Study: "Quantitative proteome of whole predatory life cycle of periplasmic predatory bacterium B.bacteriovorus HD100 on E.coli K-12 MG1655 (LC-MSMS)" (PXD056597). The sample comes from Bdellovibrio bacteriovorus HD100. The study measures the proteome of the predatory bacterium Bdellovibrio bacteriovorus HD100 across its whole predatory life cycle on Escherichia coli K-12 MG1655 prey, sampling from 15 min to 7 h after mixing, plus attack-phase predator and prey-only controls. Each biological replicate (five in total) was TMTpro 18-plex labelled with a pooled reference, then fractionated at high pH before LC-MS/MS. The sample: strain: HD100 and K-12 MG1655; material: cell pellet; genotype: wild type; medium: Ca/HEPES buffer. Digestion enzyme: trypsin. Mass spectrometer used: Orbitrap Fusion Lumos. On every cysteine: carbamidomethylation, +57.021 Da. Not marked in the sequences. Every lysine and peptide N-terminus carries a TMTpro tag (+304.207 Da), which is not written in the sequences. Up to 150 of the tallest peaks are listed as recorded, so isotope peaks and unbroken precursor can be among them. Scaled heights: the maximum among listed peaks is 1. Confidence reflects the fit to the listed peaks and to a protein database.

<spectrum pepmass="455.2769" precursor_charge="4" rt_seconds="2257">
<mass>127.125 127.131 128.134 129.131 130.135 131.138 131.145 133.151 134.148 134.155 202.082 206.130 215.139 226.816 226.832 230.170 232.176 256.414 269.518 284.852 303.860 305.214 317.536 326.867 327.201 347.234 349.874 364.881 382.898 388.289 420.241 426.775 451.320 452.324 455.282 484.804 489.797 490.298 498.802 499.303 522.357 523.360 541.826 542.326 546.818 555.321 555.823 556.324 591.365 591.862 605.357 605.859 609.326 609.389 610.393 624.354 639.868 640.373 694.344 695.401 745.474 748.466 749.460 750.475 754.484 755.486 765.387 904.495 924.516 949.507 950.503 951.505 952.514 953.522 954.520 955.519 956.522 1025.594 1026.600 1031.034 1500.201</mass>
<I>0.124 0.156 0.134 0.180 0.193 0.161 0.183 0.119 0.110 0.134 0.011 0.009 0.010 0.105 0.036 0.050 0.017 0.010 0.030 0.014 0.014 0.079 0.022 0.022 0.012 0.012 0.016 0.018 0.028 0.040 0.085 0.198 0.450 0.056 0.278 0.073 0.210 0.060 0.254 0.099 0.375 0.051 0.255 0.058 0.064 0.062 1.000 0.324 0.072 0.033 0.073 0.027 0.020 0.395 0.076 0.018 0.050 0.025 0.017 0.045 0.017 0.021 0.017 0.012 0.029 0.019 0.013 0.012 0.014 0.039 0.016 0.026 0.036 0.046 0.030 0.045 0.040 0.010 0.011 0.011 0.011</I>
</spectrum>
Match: DKGSNVSAK (high)
Mods: only the fixed ones
Error: -2.4 ppm
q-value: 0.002
Protein match: Transcription termination/antitermination protein NusA (nusA, Q6MMS7)
Position in protein: 435-443
Species: Bdellovibrio bacteriovorus
Observed mass: 1817.078 Da
Order taken from the database: G3-S4
Assignments: tag reporter = 127.13, tag reporter = 127.13, tag reporter = 128.13, tag reporter = 129.13, tag reporter = 130.14, tag reporter = 131.14, tag reporter = 131.15, tag reporter = 133.15, tag reporter = 134.15, tag reporter = 134.16, int(SN) = 202.08, cleaved tag = 305.21, b1 = 420.24, b2^2 = 426.78, y1 = 451.32, y1 isotope = 452.32, b4-H2O^2 = 489.80, b4-H2O^2 isotope = 490.30, b4^2 = 498.80, b4^2 isotope = 499.30, y2 = 522.36, y2 isotope = 523.36, b5-H2O^2 = 546.82, b5^2 = 555.82, b5^2 isotope = 556.32, b6^2 = 605.36, b6^2 isotope = 605.86, y3 = 609.39, y3 isotope = 610.39, b7-H2O^2 = 639.87, b7-H2O^2 isotope = 640.37